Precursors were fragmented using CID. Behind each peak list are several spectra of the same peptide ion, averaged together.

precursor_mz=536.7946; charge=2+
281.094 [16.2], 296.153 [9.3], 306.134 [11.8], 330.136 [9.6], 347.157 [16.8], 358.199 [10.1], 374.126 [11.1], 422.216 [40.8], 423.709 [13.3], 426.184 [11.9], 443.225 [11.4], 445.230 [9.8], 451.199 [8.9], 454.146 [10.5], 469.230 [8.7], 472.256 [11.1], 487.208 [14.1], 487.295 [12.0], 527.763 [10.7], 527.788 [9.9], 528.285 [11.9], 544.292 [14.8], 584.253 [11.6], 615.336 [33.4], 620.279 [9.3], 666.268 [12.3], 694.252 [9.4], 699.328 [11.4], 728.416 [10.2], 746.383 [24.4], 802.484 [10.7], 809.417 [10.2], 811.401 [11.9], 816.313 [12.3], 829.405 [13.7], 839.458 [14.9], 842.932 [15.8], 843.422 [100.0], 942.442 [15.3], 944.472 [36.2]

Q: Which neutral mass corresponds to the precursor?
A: A neutral mass of 1071.575 Da follows from (m/z − 1.00728) × 2.

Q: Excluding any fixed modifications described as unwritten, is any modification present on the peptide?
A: No, there is none to report.

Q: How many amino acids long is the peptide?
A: 10 residues long.

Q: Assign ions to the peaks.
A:
- y8, 843.422
- y8^2+, 422.216
- y9, 944.472
- y6, 615.336
- y7, 746.383
- y5, 544.292
- b8, 829.405
- precursor-H2O^2+ isotope, 528.285
- b8-H2O, 811.401
- y3, 358.199
- precursor-H2O^2+, 527.788
- y4, 445.230
- internal-TPM, 330.136

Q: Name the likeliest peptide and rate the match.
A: KTPMAVSNPK 99%

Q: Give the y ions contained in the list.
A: y3, y4, y5, y6, y7, y8 and y9.

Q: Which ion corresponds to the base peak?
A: Identity of m/z 843.422: y8 - the last 8 residues (PMAVSNPK), charge 1+.